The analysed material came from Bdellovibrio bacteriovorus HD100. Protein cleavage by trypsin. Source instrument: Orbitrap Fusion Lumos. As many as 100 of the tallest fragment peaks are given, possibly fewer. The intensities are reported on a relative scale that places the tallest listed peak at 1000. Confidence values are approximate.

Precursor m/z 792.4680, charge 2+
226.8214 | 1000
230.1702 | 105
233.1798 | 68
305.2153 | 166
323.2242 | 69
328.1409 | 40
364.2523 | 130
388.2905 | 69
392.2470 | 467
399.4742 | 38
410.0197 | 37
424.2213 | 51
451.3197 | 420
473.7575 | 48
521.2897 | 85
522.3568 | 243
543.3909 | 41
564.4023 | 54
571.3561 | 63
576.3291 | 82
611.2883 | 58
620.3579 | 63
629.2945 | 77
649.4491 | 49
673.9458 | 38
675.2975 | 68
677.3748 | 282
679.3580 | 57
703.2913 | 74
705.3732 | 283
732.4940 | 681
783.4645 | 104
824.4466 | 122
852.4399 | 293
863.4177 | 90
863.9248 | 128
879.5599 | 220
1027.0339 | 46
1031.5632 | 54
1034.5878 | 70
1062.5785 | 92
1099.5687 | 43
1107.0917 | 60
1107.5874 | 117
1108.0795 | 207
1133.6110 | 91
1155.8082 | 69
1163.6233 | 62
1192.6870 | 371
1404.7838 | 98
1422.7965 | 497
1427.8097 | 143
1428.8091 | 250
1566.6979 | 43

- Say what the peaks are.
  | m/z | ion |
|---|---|
| 451.3197 | y1 +K[+304.2071] |
| 522.3568 | y2 +A |
| 732.4940 | y4 +PL |
| 879.5599 | y5 +F |
| 1192.6870 | y8 +PSE |
| 392.2470 | b1 +[+304.2071]-S |
| 576.3291 | b3 +PS |
| 705.3732 | b4 +E |
| 852.4399 | b5 +F |
| 1062.5785 | b7 +PL |
| 1133.6110 | b8 +A |
| 364.2523 | a1 |
| 677.3748 | a4 |
| 824.4466 | a5 |
| 1034.5878 | a7 |
| 783.4645 | precursor-18^2+ |
| 305.2153 | cleaved tag |

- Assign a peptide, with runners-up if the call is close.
  [+304.2071]-SPSEFPLAK[+304.2071]
ID confidence: secure

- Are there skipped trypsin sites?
  No site was missed.

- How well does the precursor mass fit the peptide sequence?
  Against the calculated m/z of 792.4681, the error is -0.1 ppm.

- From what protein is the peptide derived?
  Uracil phosphoribosyltransferase (Bd1532, Q6MMU1), residues 363 to 371.

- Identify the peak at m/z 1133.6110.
  The peak at m/z 1133.6110 belongs to b8, i.e. the first 8 residues (SPSEFPLA), charge 1+.